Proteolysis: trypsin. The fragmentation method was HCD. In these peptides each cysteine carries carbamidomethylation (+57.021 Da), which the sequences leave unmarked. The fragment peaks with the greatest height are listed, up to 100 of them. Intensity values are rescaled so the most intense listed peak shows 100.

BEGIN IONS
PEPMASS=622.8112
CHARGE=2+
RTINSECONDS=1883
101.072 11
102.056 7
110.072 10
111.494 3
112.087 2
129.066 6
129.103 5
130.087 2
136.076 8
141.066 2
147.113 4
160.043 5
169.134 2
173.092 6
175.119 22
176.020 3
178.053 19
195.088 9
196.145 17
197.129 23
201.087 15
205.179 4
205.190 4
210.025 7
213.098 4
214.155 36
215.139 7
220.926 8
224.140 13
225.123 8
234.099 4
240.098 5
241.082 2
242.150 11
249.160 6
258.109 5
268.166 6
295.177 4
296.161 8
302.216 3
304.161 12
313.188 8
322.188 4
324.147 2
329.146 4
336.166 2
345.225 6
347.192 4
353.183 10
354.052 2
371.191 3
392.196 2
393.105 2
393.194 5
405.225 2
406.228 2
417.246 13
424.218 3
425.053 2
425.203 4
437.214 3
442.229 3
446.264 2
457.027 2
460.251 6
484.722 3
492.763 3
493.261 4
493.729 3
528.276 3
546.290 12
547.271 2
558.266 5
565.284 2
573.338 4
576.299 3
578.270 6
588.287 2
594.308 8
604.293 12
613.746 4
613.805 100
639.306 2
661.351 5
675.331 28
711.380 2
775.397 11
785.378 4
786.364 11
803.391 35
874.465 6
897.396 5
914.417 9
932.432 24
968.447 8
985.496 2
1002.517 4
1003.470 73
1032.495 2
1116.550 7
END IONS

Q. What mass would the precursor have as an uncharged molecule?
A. 1243.608 Da = 2 × (m/z − 1.00728).

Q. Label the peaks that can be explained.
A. y1 +R = 175.119, y2 +E = 304.161, y3 +L = 417.246, y4 +E = 546.290, y5 +E = 675.331, y6 +Q = 803.391, y7 +E = 932.432, y8 +A = 1003.470, y9 +L = 1116.550, b2 +QL = 242.150, b3 +A = 313.188, b4 +E = 442.229, y4-H2O = 528.276, y6-H2O = 785.378, y6-NH3 = 786.364, y6-H2O++ = 393.194, y7-H2O = 914.417, y8-NH3++ = 493.729, b2-H2O = 224.140, b2-NH3 = 225.123, b3-H2O = 295.177, b3-NH3 = 296.161, b4-H2O = 424.218, b4-NH3 = 425.203, a1 = 101.072, a2 = 214.155, p-H2O++ = 613.805, int AE-CO = 173.092, int AE = 201.087, int EQ-H2O = 240.098, int EQ = 258.109, int AEQ = 329.146, imm(E) = 102.056, imm(R-NH3) = 112.087

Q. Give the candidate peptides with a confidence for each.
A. QLAEQEELER
How sure: 99%